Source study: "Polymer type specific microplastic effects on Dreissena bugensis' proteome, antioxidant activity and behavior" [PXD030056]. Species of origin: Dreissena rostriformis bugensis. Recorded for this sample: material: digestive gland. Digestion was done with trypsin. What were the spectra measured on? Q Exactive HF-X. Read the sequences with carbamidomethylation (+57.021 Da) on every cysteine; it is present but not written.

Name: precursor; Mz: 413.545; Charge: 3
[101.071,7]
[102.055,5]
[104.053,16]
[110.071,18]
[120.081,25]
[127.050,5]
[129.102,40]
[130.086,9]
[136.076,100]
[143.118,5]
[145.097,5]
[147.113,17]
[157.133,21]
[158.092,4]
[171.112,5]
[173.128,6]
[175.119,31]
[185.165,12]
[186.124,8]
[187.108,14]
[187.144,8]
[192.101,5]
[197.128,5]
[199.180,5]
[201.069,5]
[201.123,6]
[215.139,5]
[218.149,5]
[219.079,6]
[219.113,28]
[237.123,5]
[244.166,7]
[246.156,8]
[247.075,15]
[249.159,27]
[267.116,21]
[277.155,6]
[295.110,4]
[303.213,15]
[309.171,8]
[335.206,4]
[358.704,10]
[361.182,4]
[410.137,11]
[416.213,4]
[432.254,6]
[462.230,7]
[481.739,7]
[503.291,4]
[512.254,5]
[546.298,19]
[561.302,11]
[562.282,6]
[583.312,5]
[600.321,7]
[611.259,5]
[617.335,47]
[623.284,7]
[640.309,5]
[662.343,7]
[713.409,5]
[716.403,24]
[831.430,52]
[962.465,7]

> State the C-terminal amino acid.
R = arginine.

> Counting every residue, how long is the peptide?
Residue count: 10.

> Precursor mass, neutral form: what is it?
Using (m/z − 1.00728) × 3, the mass is 1237.613 Da.

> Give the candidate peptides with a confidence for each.
LYMDVANEKR, probability 0.99

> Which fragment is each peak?
102.055 imm. E, 104.053 imm. M, 136.076 imm. Y, 143.118 VA-CO internal, 158.092 y1-NH3, 171.112 VA internal, 175.119 y1, 219.079 MD-CO internal, 247.075 MD internal, 249.159 a2, 267.116 YM-CO internal, 277.155 b2, 295.110 YM internal, 303.213 y2, 309.171 y5++, 358.704 y6++, 410.137 YMD internal, 432.254 y3, 481.739 y8++, 546.298 y4, 617.335 y5, 716.403 y6, 831.430 y7, 962.465 y8

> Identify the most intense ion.
m/z 136.076 = imm. Y; the immonium ion of tyrosine.

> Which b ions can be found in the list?
b2.

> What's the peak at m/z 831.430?
At m/z 831.430 the ion is y7, which denotes the last 7 residues (DVANEKR), charge 1+.

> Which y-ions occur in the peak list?
y1, y2, y3, y4, y5, y6, y7 and y8.